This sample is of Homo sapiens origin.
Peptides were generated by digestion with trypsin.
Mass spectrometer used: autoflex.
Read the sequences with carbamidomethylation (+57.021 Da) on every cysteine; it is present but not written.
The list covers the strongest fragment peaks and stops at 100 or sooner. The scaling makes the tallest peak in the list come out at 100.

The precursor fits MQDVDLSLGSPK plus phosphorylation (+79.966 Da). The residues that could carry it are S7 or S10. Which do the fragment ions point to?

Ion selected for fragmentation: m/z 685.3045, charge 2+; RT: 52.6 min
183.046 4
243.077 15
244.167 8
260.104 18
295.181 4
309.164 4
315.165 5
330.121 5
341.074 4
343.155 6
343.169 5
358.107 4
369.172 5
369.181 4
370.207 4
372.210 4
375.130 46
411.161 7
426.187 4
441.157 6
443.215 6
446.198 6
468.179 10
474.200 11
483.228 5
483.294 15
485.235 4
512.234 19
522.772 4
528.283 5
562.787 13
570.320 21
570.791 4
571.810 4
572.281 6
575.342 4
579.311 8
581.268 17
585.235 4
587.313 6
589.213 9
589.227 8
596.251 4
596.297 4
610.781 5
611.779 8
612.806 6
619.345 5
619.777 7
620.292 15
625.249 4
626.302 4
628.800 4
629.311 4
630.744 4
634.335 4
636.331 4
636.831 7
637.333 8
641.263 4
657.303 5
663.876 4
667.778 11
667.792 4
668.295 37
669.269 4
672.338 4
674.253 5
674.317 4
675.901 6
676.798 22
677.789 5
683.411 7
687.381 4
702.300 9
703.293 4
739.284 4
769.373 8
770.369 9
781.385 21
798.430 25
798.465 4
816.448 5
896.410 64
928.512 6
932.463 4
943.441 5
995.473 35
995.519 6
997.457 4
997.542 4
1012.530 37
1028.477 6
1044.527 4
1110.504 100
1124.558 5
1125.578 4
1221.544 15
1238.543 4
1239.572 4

The modification resides on S10; written in full, MQDVDLSLGS[Phospho]PK. Agreement with y3 at 411.161, y4 at 468.179 and y5 at 581.268 is found for S10 but not for S7.

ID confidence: 99%
Fragment matches: 243.077 b2-NH3; 244.167 y2; 260.104 b2; 358.107 b3-NH3; 370.207 y4-H3PO4; 375.130 b3; 411.161 y3; 468.179 y4; 474.200 b4; 483.294 y5-H3PO4; 570.320 y6-H3PO4; 570.791 y11-H3PO4++; 581.268 y5; 589.227 b5; 610.781 y11-H2O++; 619.777 y11++; 636.331 p-H3PO4++; 668.295 y6; 674.317 a6; 676.798 p-NH3++; 683.411 y7-H3PO4; 702.300 b6; 781.385 y7; 798.430 y8-H3PO4; 896.410 y8; 995.473 y9; 1012.530 y10-H3PO4; 1028.477 b10-H3PO4; 1110.504 y10; 1221.544 y11-NH3; 1238.543 y11